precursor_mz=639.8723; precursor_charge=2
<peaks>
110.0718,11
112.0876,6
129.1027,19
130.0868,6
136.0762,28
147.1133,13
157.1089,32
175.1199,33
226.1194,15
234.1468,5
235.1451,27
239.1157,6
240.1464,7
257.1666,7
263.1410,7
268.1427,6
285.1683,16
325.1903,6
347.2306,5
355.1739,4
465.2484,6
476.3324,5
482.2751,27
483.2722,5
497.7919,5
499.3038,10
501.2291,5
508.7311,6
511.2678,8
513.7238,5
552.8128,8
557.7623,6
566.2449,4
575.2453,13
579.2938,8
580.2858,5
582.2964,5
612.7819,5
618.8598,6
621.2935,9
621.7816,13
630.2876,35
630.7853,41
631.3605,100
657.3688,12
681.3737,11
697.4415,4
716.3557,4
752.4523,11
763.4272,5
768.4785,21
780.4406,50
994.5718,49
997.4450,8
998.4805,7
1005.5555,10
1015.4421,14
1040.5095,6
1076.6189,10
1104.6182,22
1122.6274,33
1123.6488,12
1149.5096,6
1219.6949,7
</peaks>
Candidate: RQPEAVVPQVR, very strong, 99%
PTMs: none
Chemical formula: C55H95N19O16
Precursor mass error: +7.5 ppm
Matched intensity: 55%
Cleavages seen: 8 of 10
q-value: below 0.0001
Protein: Translation initiation factor IF-2 (infB, Q72ER1)
Residues: 258-268
Residues the ladder does not order: P3-E4, P8-Q9
Matched peaks: 631.36 = p-NH3++; 780.44 = b7; 994.57 = y9; 175.12 = y1; 1122.63 = y10; 157.11 = y1-H2O; 482.28 = y4-NH3; 1104.62 = b10; 768.48 = y7; 285.17 = b2; 226.12 = internal-QP; 681.37 = b6; 499.30 = y4; 1005.56 = b9; 511.27 = b4; 552.81 = b10++; 257.17 = y2-NH3; 268.14 = b2-NH3; 325.19 = internal-VPQ; 112.09 = immonium R-NH3; 763.43 = b7-NH3; 582.30 = b5; 483.27 = a4; 497.79 = y9++; 697.44 = y6

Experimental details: Species in the dataset: Nitratidesulfovibrio vulgaris str. Hildenborough and Methanococcus maripaludis S2. Conditions of this sample: material: whole cells; medium: CCMA medium, anaerobic, 37 °C; time: stationary phase. Enzyme used for proteolysis: trypsin. Acquisition: HCD on Orbitrap Exploris 480.